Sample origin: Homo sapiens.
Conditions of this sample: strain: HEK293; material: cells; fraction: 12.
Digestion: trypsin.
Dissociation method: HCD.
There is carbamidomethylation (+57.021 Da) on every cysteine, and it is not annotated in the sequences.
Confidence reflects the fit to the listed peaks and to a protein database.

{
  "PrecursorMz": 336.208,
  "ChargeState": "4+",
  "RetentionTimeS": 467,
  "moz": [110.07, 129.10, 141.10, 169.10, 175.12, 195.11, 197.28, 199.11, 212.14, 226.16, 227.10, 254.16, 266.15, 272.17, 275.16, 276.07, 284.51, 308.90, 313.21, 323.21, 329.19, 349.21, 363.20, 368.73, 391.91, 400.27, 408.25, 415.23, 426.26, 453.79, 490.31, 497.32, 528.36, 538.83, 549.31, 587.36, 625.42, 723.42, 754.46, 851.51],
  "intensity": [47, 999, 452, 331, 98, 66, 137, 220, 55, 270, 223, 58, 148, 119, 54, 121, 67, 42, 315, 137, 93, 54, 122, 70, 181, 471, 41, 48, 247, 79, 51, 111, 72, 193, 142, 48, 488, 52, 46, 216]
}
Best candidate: PAPPKPEPKPRK
Certainty: 0.85
Lower-ranked matches: PAPPKPEPRPKK, 0.10
Mods: none | Elemental formula: C62H104N18O15 | Matched intensity: 83% | Precursor neutral mass: 1340.803 Da
Marked peaks for the leading candidate: {"129.10": "y1-H2O", "625.42": "y5", "400.27": "y3", "141.10": "a2", "169.10": "b2", "313.21": "y5 2+", "226.16": "internal PK", "426.26": "y7 2+", "227.10": "internal PE", "199.11": "internal PE-CO", "851.51": "y7", "538.83": "y9 2+", "391.91": "y10 3+", "266.15": "b3", "549.31": "internal PPKPE", "323.21": "internal PPK", "363.20": "b4", "528.36": "y4", "368.73": "y6-H2O 2+", "284.51": "y7 3+", "195.11": "internal PP", "254.16": "internal PR", "490.31": "y8 2+", "587.36": "y10 2+", "754.46": "y6"}